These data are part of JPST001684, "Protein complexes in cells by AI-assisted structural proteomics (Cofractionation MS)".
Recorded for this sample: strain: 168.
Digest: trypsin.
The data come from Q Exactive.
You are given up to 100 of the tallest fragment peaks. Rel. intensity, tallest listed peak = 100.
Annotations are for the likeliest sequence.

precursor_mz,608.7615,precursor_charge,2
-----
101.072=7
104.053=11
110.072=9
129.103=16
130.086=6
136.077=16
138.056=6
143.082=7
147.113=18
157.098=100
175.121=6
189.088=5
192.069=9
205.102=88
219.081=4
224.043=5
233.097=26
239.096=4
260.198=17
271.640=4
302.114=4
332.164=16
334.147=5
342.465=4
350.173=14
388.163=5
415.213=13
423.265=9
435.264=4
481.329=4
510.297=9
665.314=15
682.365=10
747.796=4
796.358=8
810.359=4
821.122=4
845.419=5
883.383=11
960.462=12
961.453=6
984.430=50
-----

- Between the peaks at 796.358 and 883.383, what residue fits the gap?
  The match is serine (S): gap 87.025, residue mass 87.032.

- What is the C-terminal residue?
  K, that is, lysine.

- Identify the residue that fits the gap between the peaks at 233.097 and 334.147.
  It works out to 101.050, which fits threonine (T) (residue mass 101.048).

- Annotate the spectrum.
  205.102,a2
984.430,y8
233.097,b2
147.113,y1
129.103,y1-H2O
136.077,imm(Y)
665.314,y5
415.213,y3
883.383,y7
104.053,imm(M)
110.072,imm(H)
796.358,y6
130.086,y1-NH3
189.088,int(TS)
388.163,int(SYH)
334.147,b3
219.081,int(SM)

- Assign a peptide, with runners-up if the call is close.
  TMTSMSYHMK
Confidence: secure
Close rivals: nothing close

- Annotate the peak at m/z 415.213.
  Ion y3 is the peak at m/z 415.213: the last 3 residues (HMK), charge 1+.

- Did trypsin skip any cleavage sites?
  Zero.